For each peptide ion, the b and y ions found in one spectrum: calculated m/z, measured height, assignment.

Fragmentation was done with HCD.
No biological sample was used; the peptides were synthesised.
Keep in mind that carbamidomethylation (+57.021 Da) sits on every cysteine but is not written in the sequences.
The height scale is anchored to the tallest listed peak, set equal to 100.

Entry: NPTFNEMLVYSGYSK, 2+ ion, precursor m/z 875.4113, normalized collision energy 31
1. 147.113/8 y1
2. 212.103/59 b2
3. 234.145/30 y2
4. 313.151/22 b3
5. 397.208/11 y3
6. 454.230/30 y4
7. 460.219/10 b4
8. 541.262/55 y5
9. 574.262/5 b5
10. 703.305/10 b6
11. 704.325/100 y6
12. 719.340/3 y12²⁺
13. 803.393/58 y7
14. 818.390/29 y14²⁺
15. 834.345/7 b7
16. 916.477/47 y8
17. 947.429/6 b8
18. 1046.498/5 b9
19. 1047.518/46 y9
20. 1176.561/29 y10
21. 1290.604/55 y11
22. 1437.672/41 y12
23. 1538.720/12 y13

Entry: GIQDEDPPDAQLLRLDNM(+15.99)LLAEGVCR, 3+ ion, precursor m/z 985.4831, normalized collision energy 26
1. 171.113/6 b2
2. 175.119/2 y1
3. 299.171/11 b3
4. 335.150/1 y2
5. 414.198/6 b4
6. 491.239/5 y4
7. 543.241/5 b5
8. 589.786/1 y10²⁺
9. 620.282/2 y5
10. 658.268/8 b6
11. 691.319/5 y6
12. 755.321/1 b7
13. 774.886/1 b14²⁺
14. 781.893/3 y13²⁺
15. 804.403/4 y7
16. 831.428/1 b15²⁺
17. 838.435/2 y14²⁺
18. 852.373/1 b8
19. 894.977/3 y15²⁺
20. 917.487/2 y8
21. 959.006/3 y16²⁺
22. 994.524/9 y17²⁺
23. 1038.438/1 b10
24. 1052.038/3 y18²⁺
25. 1064.523/1 y9
26. 1076.023/1 b19²⁺
27. 1100.564/11 y19²⁺
28. 1132.565/1 b20²⁺
29. 1149.091/100 y20²⁺
30. 1166.496/1 b11
31. 1178.566/4 y10
32. 1206.604/12 y21²⁺
33. 1271.125/5 y22²⁺
34. 1293.593/1 y11
35. 1328.639/10 y23²⁺
36. 1392.664/2 b13
37. 1392.668/2 y24²⁺
38. 1406.677/1 y12

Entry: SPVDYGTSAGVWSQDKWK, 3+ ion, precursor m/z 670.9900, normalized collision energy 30
1. 147.113/23 y1
2. 185.092/55 b2
3. 284.160/22 b3
4. 333.192/25 y2
5. 396.206/5 y6²⁺
6. 399.187/33 b4
7. 461.287/23 y3
8. 489.246/33 y7²⁺
9. 562.251/12 b5
10. 567.291/12 y9²⁺
11. 576.314/6 y4
12. 602.809/4 y10²⁺
13. 619.272/3 b6
14. 646.325/15 y11²⁺
15. 696.849/12 y12²⁺
16. 704.373/34 y5
17. 725.360/45 y13²⁺
18. 791.405/62 y6
19. 806.891/59 y14²⁺
20. 864.405/100 y15²⁺
21. 878.389/5 b9
22. 913.939/50 y16²⁺
23. 935.411/23 b10
24. 977.484/80 y7
25. 1034.479/13 b11
26. 1076.552/7 y8
27. 1133.574/28 y9
28. 1204.611/11 y10
29. 1291.643/11 y11

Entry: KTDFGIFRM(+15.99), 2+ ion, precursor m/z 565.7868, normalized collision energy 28
1. 166.053/100 y1
2. 230.150/12 b2
3. 345.177/15 b3
4. 451.215/2 y7²⁺
5. 469.223/11 y3
6. 483.264/8 b8²⁺
7. 582.307/4 y4
8. 639.328/21 y5
9. 662.351/5 b6
10. 786.397/22 y6
11. 901.424/25 y7
12. 1002.471/38 y8

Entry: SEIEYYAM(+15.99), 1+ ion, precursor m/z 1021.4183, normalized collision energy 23
1. 166.053/14 y1
2. 217.082/4 b2
3. 237.090/25 y2
4. 330.166/11 b3
5. 400.154/100 y3
6. 459.209/38 b4
7. 563.217/83 y4
8. 622.272/83 b5
9. 692.260/25 y5
10. 785.335/92 b6
11. 805.344/16 y6
12. 856.372/60 b7

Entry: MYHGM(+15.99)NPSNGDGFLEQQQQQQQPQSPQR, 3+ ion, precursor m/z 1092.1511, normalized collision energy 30
1. 175.119/7 y1
2. 356.690/2 y6²⁺
3. 400.230/31 y3
4. 432.170/4 b3
5. 487.262/22 y4
6. 615.321/4 y5
7. 636.227/3 b5
8. 639.237/1 b12²⁺
9. 712.374/100 y6
10. 712.772/2 b13²⁺
11. 750.270/12 b6
12. 769.314/2 b14²⁺
13. 833.835/3 b15²⁺
14. 840.432/19 y7
15. 934.355/1 b8
16. 968.491/16 y8
17. 1048.397/4 b9
18. 1096.549/13 y9
19. 1220.446/5 b11
20. 1224.608/10 y10
21. 1277.467/1 b12
22. 1352.667/7 y11
23. 1424.536/4 b13
24. 1480.725/3 y12
25. 1537.620/3 b14

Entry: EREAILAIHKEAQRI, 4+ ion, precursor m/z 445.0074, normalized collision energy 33
1. 132.102/1 y1
2. 208.100/1 b3²⁺
3. 243.619/3 b4²⁺
4. 288.203/2 y2
5. 294.503/1 y7³⁺
6. 300.161/1 b5²⁺
7. 332.198/3 y8³⁺
8. 355.877/4 y9³⁺
9. 372.722/5 y6²⁺
10. 393.572/4 y10³⁺
11. 415.194/20 b3
12. 416.262/3 y3
13. 441.251/99 y7²⁺
14. 486.231/100 b4
15. 487.299/12 y4
16. 497.793/27 y8²⁺
17. 533.312/84 y9²⁺
18. 549.993/1 y14³⁺
19. 589.854/62 y10²⁺
20. 599.315/65 b5
21. 616.341/34 y5
22. 646.396/3 y11²⁺
23. 712.399/8 b6
24. 744.436/41 y6
25. 746.436/2 y13²⁺
26. 783.436/4 b7
27. 881.495/12 y7
28. 896.520/1 b8
29. 994.579/1 y8
30. 1065.616/1 y9

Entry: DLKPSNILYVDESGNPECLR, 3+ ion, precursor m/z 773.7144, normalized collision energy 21
1. 175.119/9 y1
2. 288.203/8 y2
3. 337.668/35 y5²⁺
4. 357.213/10 b3
5. 384.716/7 b7²⁺
6. 394.690/5 y6²⁺
7. 441.258/19 b8²⁺
8. 448.234/10 y3
9. 466.716/6 y8²⁺
10. 522.790/25 b9²⁺
11. 531.238/3 y9²⁺
12. 572.324/14 b10²⁺
13. 577.276/6 y4
14. 588.751/5 y10²⁺
15. 638.285/10 y11²⁺
16. 655.341/5 b6
17. 674.329/100 y5
18. 694.359/12 b12²⁺
19. 719.817/10 y12²⁺
20. 737.875/11 b13²⁺
21. 766.386/4 b14²⁺
22. 776.359/2 y13²⁺
23. 788.372/23 y6
24. 823.407/21 b15²⁺
25. 845.393/55 y7
26. 881.509/43 b8
27. 932.425/40 y8
28. 933.439/13 y16²⁺
29. 936.455/3 b17²⁺
30. 981.965/4 y17²⁺
31. 1016.470/3 b18²⁺
32. 1044.572/32 b9
33. 1061.468/16 y9
34. 1143.641/12 b10
35. 1176.495/39 y10
36. 1275.563/13 y11
37. 1387.710/4 b12
38. 1438.627/9 y12
39. 1531.764/2 b14
40. 1645.807/5 b15

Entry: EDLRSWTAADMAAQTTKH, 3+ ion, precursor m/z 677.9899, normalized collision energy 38
1. 156.077/100 y1
2. 245.077/3 b2
3. 284.172/8 y2
4. 301.151/3 b5²⁺
5. 385.219/4 y3
6. 480.233/2 b8²⁺
7. 486.267/9 y4
8. 514.262/4 b4
9. 573.265/4 b10²⁺
10. 601.294/3 b5
11. 614.326/4 y5
12. 685.363/10 y6
13. 756.400/9 y7
14. 787.373/4 b6
15. 887.440/5 y8
16. 888.421/11 b7
17. 959.458/9 b8
18. 1145.522/31 b10
19. 1276.563/2 b11

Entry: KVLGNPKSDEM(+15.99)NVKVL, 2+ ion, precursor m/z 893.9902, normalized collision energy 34
1. 228.171/89 b2
2. 341.255/59 b3
3. 359.265/86 y3
4. 512.319/49 b5
5. 665.327/100 b12²⁺
6. 714.861/84 b13²⁺
7. 778.909/48 b14²⁺
8. 828.443/35 b15²⁺
9. 939.526/48 b9
10. 1428.715/35 b13

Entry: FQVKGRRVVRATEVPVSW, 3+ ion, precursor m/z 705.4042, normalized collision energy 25
1. 205.097/46 y1
2. 276.134/3 b2
3. 292.129/100 y2
4. 436.764/5 b7²⁺
5. 488.250/24 y4
6. 587.319/7 y5
7. 764.447/20 b13²⁺
8. 806.458/6 y14²⁺
9. 813.981/45 b14²⁺
10. 912.042/100 b16²⁺
11. 955.558/12 b17²⁺

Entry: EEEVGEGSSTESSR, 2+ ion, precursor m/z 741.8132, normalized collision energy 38
1. 175.119/13 y1
2. 259.092/34 b2
3. 262.151/6 y2
4. 349.183/19 y3
5. 388.135/18 b3
6. 666.305/15 y6
7. 753.337/14 y7
8. 810.359/57 y8
9. 939.401/19 y9
10. 996.423/100 y10
11. 1095.491/23 y11

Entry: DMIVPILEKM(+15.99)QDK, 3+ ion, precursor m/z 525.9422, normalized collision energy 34
1. 147.113/13 y1
2. 247.075/24 b2
3. 262.140/2 y2
4. 360.159/7 b3
5. 390.198/1 y3
6. 454.231/5 y7²⁺
7. 510.773/5 y8²⁺
8. 537.234/3 y4
9. 559.300/100 y9²⁺
10. 608.834/23 y10²⁺
11. 665.376/6 y11²⁺
12. 794.371/6 y6
13. 907.455/13 y7
14. 1020.539/3 y8
15. 1117.592/7 y9

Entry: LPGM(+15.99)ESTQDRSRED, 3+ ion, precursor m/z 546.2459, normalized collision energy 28
1. 134.045/1 y1
2. 211.144/10 b2
3. 268.166/2 b3
4. 331.664/6 y5²⁺
5. 415.201/2 b4
6. 503.731/2 y8²⁺
7. 544.244/2 b5
8. 547.247/15 y9²⁺
9. 611.768/16 y10²⁺
10. 662.322/1 y5
11. 685.286/9 y11²⁺
12. 713.797/100 y12²⁺
13. 762.323/61 y13²⁺
14. 975.409/1 b9